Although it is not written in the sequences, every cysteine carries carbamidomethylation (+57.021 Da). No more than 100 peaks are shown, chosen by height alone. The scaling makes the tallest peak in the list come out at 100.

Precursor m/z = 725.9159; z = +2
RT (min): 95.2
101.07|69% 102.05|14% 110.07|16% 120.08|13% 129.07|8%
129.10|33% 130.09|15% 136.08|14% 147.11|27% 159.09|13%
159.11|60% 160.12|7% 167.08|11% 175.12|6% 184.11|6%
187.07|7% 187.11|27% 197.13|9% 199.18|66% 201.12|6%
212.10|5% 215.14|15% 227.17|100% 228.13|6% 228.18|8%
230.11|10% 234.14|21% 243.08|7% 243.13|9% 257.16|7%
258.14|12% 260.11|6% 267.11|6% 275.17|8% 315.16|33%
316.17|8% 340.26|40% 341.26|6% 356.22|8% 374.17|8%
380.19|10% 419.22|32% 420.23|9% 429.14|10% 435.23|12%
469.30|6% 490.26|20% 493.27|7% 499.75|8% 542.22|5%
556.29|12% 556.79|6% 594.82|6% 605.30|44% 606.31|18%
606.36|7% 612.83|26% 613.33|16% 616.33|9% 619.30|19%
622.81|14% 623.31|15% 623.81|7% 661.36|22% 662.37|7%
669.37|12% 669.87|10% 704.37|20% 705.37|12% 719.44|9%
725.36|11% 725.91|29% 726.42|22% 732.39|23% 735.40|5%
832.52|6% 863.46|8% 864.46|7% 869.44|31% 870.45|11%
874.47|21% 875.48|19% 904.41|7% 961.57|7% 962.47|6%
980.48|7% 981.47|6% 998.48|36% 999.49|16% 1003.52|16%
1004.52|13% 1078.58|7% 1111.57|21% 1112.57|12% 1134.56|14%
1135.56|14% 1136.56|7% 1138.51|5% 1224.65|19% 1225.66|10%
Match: ILLIEHLESQQK
Probability: 0.98
Runners-up: none close
Formula: C65H111N17O20 | Calculated monoisotopic mass: 1449.8191 Da | Precursor error: -1.3 ppm | Explained intensity: 54% | Bond coverage: 10 of 11 | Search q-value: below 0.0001 | Species: Sparus aurata
Peaks accounted for: b2 at 227.17, imm Q at 101.07, a2 at 199.18, b3 at 340.26, y8 at 998.48, y1-H2O at 129.10, y7 at 869.44, precursor^2 at 725.91, y1 at 147.11, y10^2 at 612.83, y6 at 732.39, precursor^2 iso1 at 726.42, y9 at 1111.57, y4 at 490.26, y10 at 1224.65, y5 at 619.30, imm H at 110.07, y8 iso1 at 999.49, y10^2 iso1 at 613.33, y1-NH3 at 130.09, imm E at 102.05, y7^2 at 435.23, y9^2 at 556.29, y11^2 at 669.37, y9 iso1 at 1112.57, y2-NH3 at 258.14, y7 iso1 at 870.45, y11^2 iso1 at 669.87, y10 iso1 at 1225.66, IEH internal at 380.19, b6 at 719.44, y8^2 at 499.75, b2 iso1 at 228.18, LIE internal at 356.22, y2 at 275.17, y8-H2O at 980.48, b8 at 961.57, y2-H2O at 257.16, LIEH internal at 493.27, b7 at 832.52, y9^2 iso1 at 556.79, LLIE internal at 469.30, y8-H2O iso1 at 981.47, b3 iso1 at 341.26

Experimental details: This one is from Sparus aurata. The enzyme used for digestion was trypsin. The measurements were made on Q Exactive.